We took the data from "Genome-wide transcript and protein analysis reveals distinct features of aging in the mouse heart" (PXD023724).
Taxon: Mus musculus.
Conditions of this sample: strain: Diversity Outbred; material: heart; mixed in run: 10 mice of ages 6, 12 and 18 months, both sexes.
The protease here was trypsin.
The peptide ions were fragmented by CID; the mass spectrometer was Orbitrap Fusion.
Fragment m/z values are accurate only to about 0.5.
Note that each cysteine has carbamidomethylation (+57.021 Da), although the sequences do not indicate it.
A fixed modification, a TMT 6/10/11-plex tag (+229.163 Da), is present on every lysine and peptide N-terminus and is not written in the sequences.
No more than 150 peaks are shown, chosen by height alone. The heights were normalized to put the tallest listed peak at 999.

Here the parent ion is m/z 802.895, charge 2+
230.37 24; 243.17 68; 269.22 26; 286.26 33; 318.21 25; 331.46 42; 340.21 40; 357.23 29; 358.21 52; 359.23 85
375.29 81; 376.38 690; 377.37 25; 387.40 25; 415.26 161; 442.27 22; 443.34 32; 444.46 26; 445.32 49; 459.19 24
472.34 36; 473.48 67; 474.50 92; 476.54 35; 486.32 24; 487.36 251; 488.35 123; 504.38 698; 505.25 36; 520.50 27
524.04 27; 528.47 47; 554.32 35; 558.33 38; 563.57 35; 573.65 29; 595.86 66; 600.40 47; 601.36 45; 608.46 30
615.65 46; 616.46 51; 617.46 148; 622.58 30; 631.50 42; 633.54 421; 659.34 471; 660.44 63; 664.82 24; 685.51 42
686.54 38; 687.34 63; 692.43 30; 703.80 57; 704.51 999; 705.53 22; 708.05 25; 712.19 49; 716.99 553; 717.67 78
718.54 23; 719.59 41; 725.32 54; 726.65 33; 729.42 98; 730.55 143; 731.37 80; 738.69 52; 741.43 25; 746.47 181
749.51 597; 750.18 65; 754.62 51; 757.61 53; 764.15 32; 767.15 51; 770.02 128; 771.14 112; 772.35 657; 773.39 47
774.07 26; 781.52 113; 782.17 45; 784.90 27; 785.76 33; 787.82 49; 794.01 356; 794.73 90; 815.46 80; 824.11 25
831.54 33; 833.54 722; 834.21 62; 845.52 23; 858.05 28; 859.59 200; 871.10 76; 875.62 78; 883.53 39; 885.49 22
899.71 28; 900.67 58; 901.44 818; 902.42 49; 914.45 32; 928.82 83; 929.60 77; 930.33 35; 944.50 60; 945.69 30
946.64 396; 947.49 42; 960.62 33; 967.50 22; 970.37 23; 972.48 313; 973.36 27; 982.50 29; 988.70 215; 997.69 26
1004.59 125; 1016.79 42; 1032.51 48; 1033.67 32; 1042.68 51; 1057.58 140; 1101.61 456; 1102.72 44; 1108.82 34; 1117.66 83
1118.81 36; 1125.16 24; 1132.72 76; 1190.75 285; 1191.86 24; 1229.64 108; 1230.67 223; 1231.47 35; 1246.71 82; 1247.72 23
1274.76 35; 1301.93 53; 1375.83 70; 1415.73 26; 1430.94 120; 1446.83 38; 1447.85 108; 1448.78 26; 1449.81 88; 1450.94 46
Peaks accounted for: 286.26 = y2-H2O, 359.23 = b1, 375.29 = y3, 486.32 = y4-H2O, 487.36 = y4-NH3, 488.35 = b2, 504.38 = y4, 505.25 = y4 isotope, 600.40 = y5-NH3, 617.46 = y5, 729.42 = y6-NH3, 730.55 = b4, 731.37 = b4 isotope, 746.47 = y6, 794.01 = parent-H2O 2+, 859.59 = b5, 875.62 = y7, 988.70 = b6, 1004.59 = y8, 1101.61 = b7, 1102.72 = b7 isotope, 1117.66 = y9, 1118.81 = y9 isotope, 1229.64 = y10-NH3, 1230.67 = b8, 1246.71 = y10, 1247.72 = y10 isotope
Proposed sequence: EELEEEIEAER
Reliability: 0.50
Alternative assignments: EELEEELEAER 0.50
Precursor neutral mass: 1603.775 Da